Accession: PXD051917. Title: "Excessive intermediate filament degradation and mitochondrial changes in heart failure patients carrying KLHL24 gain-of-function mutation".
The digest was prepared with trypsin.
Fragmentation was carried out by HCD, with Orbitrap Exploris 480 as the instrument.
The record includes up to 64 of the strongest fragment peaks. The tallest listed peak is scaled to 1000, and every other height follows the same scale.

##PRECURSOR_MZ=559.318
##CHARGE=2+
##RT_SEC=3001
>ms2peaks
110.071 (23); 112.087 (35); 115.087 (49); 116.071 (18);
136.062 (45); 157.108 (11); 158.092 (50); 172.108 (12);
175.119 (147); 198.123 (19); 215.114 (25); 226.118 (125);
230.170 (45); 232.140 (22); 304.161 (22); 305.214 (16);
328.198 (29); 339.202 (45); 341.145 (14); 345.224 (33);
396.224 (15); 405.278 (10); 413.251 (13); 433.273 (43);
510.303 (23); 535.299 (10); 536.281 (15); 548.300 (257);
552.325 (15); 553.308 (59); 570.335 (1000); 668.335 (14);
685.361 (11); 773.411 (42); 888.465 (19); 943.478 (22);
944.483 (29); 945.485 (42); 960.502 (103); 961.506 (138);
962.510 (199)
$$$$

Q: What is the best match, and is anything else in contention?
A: (+304.21)-QDPQLGR (high, 99%)

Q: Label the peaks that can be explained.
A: [(570.335, "y5"), (548.300, "b2"), (175.119, "y1"), (226.118, "int(PQ)"), (553.308, "y5-NH3"), (158.092, "y1-NH3"), (339.202, "int(PQL)"), (433.273, "b1"), (773.411, "b4"), (112.087, "imm(R-NH3)"), (345.224, "y3"), (328.198, "y3-NH3"), (215.114, "y2-NH3"), (232.140, "y2"), (198.123, "int(PQ-CO)"), (305.214, "tag ion"), (396.224, "int(PQLG)"), (668.335, "y6-NH3"), (341.145, "int(DPQ)"), (685.361, "y6"), (157.108, "y1-H2O"), (405.278, "a1")]

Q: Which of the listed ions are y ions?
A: y1, y2, y3, y5 and y6.